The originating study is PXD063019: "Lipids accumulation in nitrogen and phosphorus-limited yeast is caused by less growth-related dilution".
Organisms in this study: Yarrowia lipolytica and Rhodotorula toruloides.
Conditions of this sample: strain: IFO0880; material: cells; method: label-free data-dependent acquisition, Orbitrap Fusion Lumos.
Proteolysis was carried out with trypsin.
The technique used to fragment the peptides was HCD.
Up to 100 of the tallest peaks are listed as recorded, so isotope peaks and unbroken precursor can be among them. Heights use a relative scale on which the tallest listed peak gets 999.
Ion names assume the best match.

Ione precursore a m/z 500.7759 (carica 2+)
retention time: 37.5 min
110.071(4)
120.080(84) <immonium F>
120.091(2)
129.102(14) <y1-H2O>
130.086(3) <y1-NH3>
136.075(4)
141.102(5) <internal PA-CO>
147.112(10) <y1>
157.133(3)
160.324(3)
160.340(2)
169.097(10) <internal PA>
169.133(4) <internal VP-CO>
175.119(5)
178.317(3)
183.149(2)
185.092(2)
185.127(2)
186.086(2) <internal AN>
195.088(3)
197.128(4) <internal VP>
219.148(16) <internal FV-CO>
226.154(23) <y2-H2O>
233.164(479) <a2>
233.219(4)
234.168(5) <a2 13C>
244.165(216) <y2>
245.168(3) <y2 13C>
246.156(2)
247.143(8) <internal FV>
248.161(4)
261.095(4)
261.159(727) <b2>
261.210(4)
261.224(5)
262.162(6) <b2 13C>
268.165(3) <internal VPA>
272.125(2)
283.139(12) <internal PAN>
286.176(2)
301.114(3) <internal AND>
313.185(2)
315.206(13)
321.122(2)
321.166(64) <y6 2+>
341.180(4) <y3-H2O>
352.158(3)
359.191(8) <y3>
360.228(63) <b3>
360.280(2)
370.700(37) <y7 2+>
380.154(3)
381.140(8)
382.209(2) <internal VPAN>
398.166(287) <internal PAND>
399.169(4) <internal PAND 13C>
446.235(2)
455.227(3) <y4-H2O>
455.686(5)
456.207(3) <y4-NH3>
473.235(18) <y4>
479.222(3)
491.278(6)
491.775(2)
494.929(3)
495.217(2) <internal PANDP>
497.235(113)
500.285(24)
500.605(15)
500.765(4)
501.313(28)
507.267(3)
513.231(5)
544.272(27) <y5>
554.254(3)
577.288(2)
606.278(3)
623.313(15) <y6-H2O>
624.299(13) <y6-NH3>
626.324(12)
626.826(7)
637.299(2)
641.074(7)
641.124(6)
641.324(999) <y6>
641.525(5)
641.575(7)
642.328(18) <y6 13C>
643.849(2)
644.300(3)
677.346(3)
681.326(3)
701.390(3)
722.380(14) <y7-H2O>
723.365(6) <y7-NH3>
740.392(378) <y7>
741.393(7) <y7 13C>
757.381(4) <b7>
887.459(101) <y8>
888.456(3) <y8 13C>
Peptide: IFVPANDPK (99%)
Chemical formula: C47H73N11O13 | Theoretical neutral mass: 999.5389 Da | Intensity explained: 91% | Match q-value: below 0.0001 | Measured neutral mass: 999.537 Da | Peptide ends: one end was not made by the enzyme | Stretches of unproven order: none